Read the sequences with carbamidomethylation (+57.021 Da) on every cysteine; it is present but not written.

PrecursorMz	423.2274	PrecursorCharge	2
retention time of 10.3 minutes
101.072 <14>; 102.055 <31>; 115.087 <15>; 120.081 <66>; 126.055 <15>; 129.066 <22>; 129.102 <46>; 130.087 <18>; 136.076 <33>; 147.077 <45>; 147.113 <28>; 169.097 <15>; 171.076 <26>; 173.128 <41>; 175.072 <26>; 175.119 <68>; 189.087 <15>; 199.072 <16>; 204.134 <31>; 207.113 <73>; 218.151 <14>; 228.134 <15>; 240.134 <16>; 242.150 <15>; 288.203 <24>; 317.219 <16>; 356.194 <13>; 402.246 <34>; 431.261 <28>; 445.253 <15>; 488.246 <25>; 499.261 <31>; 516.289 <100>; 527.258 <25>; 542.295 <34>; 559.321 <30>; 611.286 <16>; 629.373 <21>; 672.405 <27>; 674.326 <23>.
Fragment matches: y1 (175.119), y2 (288.203), y3 (402.246), y4 (516.289), y5 (629.373), y4-17 (499.261), b2-18 (199.072), a1 (102.055), a2 (189.087)
Proposed peptide: ESINNLR 0.99
Modifications: none
Chemical formula: C34H60N12O13
Precursor error: -0.0 ppm
Bond coverage: 5 of 6
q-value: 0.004
Protein match: Outer dynein arm protein 1 (ODA1, A8JF70)
Taxon: Chlamydomonas reinhardtii
Likely co-fragmented peptide: SSLQNLGK [z=2] - y1 (147.113), b2 (175.072), y2 (204.134), y3 (317.219), y4 (431.261), y5 (559.321), y6 (672.405)

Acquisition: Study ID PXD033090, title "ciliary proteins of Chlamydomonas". The sample derives from Chlamydomonas reinhardtii. The sample: strain: 21gr (CC-1690, mt+); genotype: wild type; material: cilia. Proteins were subjected to digestion with trypsin. Instrument: Q Exactive HF (fragmentation by HCD).